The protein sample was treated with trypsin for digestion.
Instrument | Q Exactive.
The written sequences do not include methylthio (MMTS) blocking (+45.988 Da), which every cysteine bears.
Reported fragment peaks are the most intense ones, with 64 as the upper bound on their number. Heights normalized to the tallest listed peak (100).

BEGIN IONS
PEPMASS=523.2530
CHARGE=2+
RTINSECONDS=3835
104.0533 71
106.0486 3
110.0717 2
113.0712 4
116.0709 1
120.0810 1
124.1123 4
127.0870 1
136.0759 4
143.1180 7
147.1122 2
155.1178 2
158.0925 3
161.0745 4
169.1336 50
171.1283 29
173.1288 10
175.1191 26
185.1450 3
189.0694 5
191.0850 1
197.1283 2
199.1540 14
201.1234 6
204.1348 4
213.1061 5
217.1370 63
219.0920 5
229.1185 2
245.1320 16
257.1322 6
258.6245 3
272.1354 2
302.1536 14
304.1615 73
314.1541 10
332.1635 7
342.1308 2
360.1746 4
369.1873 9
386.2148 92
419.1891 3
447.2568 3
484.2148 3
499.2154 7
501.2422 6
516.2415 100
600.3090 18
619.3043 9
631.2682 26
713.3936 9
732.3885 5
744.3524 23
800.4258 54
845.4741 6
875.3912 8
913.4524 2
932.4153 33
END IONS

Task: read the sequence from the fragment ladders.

The neutral mass calculated from the precursor m/z 523.2530 and charge 2+ is 1044.491 Da.

y series, read from the C-terminus, starting from water plus a proton (19.018):
y1 175.1191: +156.1013 = R
y2 304.1615: +129.0424 = E
y3 419.1891: +115.0276 = D
y4 516.2415: +97.0524 = P
y5 631.2682: +115.0267 = D
y6 744.3524: +113.0842 = L/I
y7 875.3912: +131.0388 = M
y8 932.4153: +57.0241 = G
Whole peptide (MH+) minus the last y ion: 113.08 = L/I

It matches LGMLDPDER, which is 1044.491 Da by calculation. The mass differences alone cannot distinguish L from I.

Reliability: 99%
Peak labels:
- 104.0533: immonium M
- 143.1180: a2+
- 158.0925: y1-NH3+
- 161.0745: internal GM-CO
- 175.1191: y1+
- 189.0694: internal GM
- 201.1234: internal LD-CO
- 229.1185: internal LD
- 258.6245: y4++
- 302.1536: b3+
- 304.1615: y2+
- 342.1308: internal PDE
- 419.1891: y3+
- 499.2154: y4-NH3+
- 516.2415: y4+
- 631.2682: y5+
- 744.3524: y6+
- 875.3912: y7+
- 932.4153: y8+
Further peaks fit a co-eluting peptide: IMSIVDPNR (2+, m/z 522.78): b2+ 245.1320, b3+ 332.1635, y3+ 386.2148, y4+ 501.2422, y5+ 600.3090, y6+ 713.3936, y7+ 800.4258